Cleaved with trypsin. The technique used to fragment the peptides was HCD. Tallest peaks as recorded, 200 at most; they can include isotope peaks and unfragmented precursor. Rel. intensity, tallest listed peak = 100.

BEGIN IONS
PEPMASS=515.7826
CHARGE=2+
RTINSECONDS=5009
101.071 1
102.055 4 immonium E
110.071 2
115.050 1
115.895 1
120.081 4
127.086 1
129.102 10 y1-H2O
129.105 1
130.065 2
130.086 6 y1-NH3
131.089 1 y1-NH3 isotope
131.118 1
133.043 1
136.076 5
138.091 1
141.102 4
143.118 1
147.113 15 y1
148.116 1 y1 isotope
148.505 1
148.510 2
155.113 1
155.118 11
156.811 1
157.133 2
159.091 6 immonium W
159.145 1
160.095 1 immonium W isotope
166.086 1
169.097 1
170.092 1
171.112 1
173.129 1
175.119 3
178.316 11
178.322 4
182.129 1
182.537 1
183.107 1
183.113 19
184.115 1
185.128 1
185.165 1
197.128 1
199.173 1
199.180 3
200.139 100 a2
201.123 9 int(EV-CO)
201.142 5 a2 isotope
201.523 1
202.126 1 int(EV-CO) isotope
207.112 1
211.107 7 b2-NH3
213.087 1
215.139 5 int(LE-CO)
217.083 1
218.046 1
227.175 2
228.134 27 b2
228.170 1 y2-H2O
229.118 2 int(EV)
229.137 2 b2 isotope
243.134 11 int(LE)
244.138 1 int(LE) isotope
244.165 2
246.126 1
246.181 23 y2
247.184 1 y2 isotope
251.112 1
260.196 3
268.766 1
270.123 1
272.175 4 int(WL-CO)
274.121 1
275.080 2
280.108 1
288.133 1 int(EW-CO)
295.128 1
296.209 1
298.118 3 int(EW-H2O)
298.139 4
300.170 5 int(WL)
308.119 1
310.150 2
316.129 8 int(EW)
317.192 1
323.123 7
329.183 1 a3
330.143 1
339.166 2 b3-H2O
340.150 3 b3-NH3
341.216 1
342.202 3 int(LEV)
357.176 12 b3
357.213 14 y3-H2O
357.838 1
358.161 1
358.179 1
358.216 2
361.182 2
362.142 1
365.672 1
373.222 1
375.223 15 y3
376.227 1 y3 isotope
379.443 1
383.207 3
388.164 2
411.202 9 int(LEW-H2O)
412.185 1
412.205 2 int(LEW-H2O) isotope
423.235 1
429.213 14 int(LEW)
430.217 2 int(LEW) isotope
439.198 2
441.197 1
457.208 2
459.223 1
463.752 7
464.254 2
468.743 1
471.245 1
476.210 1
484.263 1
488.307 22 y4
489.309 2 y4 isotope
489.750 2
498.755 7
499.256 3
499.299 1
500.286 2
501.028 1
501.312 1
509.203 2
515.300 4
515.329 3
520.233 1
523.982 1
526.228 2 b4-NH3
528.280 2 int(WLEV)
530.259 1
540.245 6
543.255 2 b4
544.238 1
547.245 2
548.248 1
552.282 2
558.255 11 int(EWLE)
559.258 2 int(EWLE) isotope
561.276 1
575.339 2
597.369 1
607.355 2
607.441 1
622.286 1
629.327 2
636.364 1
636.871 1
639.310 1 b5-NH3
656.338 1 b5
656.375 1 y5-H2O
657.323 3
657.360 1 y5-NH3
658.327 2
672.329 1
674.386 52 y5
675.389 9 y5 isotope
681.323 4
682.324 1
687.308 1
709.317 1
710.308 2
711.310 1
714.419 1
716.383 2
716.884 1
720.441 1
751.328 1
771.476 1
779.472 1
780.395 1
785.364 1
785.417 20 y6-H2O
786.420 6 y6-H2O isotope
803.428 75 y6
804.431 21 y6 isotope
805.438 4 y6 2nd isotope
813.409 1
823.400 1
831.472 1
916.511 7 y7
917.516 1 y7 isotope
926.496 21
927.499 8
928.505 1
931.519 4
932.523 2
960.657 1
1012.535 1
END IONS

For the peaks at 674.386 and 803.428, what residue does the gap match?
gap=129.042; residue=glutamate (E); residue mass=129.043

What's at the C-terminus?
K, lysine.

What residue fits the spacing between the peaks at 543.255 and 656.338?
Spacing 113.083 -> leucine or isoleucine (L/I), residue mass 113.084.

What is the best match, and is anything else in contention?
NLEWLEVK (prob. 0.99)

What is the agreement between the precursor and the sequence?
Taking 515.7820 as the calculated m/z, the error equals +1.1 ppm.

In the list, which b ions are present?
b2, b3, b4 and b5.

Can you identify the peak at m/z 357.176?
Assignment for m/z 357.176: b3, i.e. the first 3 residues (NLE), charge 1+.